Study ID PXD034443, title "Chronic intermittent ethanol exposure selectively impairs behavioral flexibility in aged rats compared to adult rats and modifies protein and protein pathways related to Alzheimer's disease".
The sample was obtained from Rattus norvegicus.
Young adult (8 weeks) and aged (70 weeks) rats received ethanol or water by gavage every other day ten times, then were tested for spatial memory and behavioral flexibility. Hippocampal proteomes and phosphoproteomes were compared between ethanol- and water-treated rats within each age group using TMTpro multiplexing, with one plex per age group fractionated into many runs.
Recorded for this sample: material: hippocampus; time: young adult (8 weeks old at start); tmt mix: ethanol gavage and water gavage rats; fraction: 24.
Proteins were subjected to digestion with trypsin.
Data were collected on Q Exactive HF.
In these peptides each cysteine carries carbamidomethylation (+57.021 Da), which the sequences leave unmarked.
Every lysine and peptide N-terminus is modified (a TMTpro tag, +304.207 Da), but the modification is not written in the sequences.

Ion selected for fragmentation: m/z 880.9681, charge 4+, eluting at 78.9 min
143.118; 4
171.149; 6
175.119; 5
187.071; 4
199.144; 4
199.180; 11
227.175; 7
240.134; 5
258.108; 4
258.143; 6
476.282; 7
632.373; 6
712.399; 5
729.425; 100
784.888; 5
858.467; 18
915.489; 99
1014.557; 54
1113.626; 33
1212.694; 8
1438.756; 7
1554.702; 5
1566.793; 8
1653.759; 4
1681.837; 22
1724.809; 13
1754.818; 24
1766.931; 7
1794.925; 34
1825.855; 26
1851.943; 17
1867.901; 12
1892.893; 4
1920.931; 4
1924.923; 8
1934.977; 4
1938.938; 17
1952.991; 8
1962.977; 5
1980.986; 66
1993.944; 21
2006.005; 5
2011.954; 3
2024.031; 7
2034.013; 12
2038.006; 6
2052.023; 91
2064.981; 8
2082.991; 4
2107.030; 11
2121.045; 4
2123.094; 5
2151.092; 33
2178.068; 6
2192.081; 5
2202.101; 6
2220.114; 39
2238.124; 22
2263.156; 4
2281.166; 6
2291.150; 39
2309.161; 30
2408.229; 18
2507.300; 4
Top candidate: ILTVEDHYYEGGIGEAVSAVVVGEPGVTVTR
Reliability: 0.99
Alternative assignments: nothing close
Theoretical neutral mass: 3519.8422 Da; Error: +0.3 ppm; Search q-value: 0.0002; Taxon: Rattus norvegicus; Stretches of unproven order: I1-Y9, E10-G12, G26-V27, T28-T30
Fragment matches: 171.149 int VV-CO | 175.119 y1 | 187.071 int EG | 199.144 int VV | 240.134 int AVS-H2O | 258.108 int GEA | 258.143 int AVS | 476.282 y4 | 632.373 y6 | 712.399 y7-NH3 | 729.425 y7 | 858.467 y8 | 915.489 y9 | 1014.557 y10 | 1113.626 y11 | 1212.694 y12 | 1438.756 b9 | 1681.837 b12 | 1766.931 a13 | 1794.925 b13 | 1851.943 b14 | 1952.991 a15 | 1962.977 b15-H2O | 1980.986 b15 | 2024.031 a16 | 2034.013 b16-H2O | 2052.023 b16 | 2123.094 a17 | 2151.092 b17 | 2220.114 b18-H2O | 2238.124 b18 | 2281.166 a19 | 2291.150 b19-H2O | 2309.161 b19 | 2408.229 b20 | 2507.300 b21